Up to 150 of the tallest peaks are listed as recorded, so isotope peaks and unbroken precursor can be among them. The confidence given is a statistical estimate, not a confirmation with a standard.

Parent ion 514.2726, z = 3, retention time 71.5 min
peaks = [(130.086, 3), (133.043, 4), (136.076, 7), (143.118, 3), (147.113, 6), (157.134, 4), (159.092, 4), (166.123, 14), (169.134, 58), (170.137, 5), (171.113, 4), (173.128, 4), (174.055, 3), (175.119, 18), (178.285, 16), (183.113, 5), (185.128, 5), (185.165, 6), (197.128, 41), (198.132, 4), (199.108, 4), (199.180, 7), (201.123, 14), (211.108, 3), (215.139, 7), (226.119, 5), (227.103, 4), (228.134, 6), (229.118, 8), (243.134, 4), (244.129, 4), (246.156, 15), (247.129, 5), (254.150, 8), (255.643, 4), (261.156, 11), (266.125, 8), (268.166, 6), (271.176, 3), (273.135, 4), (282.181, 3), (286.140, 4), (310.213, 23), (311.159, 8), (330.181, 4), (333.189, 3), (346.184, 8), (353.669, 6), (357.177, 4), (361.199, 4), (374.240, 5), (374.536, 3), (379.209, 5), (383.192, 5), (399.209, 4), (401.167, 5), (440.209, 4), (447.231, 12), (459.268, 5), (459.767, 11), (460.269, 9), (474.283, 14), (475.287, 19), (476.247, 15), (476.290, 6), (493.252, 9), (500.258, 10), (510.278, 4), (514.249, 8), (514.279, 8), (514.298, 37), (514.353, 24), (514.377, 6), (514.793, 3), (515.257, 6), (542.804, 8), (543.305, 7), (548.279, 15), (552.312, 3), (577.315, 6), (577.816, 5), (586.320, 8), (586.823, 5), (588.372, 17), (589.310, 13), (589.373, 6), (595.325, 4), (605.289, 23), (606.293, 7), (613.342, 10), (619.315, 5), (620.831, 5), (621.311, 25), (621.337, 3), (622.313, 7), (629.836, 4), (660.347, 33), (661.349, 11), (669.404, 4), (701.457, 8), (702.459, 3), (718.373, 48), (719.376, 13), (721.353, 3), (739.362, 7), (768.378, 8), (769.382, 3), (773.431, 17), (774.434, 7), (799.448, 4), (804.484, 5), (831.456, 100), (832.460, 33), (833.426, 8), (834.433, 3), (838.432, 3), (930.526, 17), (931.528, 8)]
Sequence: HQINQFLADWLR
Confidence in the match: firm
Elemental formula: C71H105N21O18 | Calculated monoisotopic mass: 1539.7946 Da | Error: +0.9 ppm | Protein match: Uncharacterized protein YqiB (yqiB, P0ADU9) | Residues: 116-127 | Protein's organism: Escherichia coli | Residues the ladder does not order: H1-Q2, W10-L11
Fragment assignments: 175.12 -> y1, 474.28 -> y3, 589.31 -> y4, 660.35 -> y5, 773.43 -> y6, 266.13 -> b2, 379.21 -> b3, 493.25 -> b4, 247.13 -> b4^2+, 621.31 -> b5, 311.16 -> b5^2+, 768.38 -> b6, 271.18 -> y2-NH3, 629.84 -> y10-NH3^2+, 361.20 -> b3-H2O, 159.09 -> immonium W, 622.31 -> b5 M+1, 661.35 -> y5 M+1, 769.38 -> b6 M+1, 774.43 -> y6 M+1

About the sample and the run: Organism of origin: Escherichia coli. Sample details: run type: fraction series; strain: K12; material: affinity pull-down eluate from cell lysate; genotype: SPA-tagged nusG; treatment: anti-FLAG pull-down, bait NusG; extract: sulfo-SDA crosslinked tryptic peptides, peptide size exclusion fraction; fraction: SEC fraction 10. Protein cleavage by trypsin. Measurements were performed with Orbitrap Fusion Lumos as the instrument.